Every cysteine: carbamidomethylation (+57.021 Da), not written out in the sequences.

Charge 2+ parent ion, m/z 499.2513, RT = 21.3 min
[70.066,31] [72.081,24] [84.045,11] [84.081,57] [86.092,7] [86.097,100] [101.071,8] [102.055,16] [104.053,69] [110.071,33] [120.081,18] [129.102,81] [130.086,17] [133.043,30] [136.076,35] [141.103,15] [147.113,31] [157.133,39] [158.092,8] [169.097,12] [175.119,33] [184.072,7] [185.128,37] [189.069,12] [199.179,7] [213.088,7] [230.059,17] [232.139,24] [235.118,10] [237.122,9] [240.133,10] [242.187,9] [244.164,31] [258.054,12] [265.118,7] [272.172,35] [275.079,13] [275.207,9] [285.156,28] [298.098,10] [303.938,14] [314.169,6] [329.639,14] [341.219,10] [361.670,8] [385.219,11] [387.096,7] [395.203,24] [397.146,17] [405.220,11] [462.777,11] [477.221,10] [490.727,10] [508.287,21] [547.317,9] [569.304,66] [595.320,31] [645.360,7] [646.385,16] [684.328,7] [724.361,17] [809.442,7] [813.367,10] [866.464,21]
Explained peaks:
70.07: P immonium
84.05: E-H2O immonium
86.10: L/I immonium
102.06: E immonium
157.13: a2
158.09: y1-NH3
175.12: y1
185.13: b2
272.17: y2
285.16: y5++
314.17: b3
569.30: y5
684.33: y6
813.37: y7
Leading candidate: LAEDPAEPR
ID confidence: 80%
Alternative assignments: nothing close
Measured neutral mass: 996.488 Da

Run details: Taxonomy: Mus musculus. Tissue proteins run briefly into an SDS-PAGE gel, single band excised, trypsin digested; label-free shotgun LC-MS/MS on a Q Exactive HF; Mascot search against mouse SwissProt. The digest was prepared with trypsin. The mass spectrometer used was Q Exactive HF, with HCD as the fragmentation method.